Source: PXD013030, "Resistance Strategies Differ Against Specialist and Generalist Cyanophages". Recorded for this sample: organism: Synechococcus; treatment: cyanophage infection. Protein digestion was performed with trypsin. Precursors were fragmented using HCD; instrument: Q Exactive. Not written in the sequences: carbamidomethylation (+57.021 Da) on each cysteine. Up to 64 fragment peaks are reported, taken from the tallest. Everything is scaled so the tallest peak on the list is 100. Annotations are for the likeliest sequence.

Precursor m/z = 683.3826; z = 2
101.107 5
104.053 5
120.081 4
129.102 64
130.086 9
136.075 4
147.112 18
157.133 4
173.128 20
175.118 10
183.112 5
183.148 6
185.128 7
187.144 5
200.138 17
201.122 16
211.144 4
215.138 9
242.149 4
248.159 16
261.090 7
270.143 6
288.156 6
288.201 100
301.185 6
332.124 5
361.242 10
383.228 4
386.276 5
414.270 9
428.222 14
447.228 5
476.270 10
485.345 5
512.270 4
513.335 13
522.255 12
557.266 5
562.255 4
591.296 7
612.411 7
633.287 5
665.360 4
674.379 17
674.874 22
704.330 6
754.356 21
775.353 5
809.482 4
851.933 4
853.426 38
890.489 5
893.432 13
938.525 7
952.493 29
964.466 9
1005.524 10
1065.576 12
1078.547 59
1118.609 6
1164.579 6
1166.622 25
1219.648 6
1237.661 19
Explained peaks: y1 +K 147.112, y2 +T 248.159, y3 +L 361.242, y4 +D 476.270, y5 +D 591.296, y6 +Y 754.356, y7 +V 853.426, y8 +V 952.493, y9 +L 1065.576, y10 +T 1166.622, y11 +A 1237.661, b2 +KA 200.138, b3 +T 301.185, b4 +L 414.270, b5 +V 513.335, b6 +V 612.411, b8 +YD 890.489, b9 +D 1005.524, b10 +L 1118.609, b11 +T 1219.648, y1-18 129.102, y1-17 130.086, b2-17 183.112, a1 101.107, a4 386.276, a5 485.345, prec-18^2 674.379, prec-17^2 674.874, internal TL-28 187.144, internal TL 215.138, Imm-Y 136.075
Proposed sequence: KATLVVYDDLTK, very high
Precursor error: -3.3 ppm; Share of listed intensity explained: 54%; Cleavages seen: 11 of 11; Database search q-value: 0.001; Termini: one end was not made by the enzyme; Stretches of unproven order: none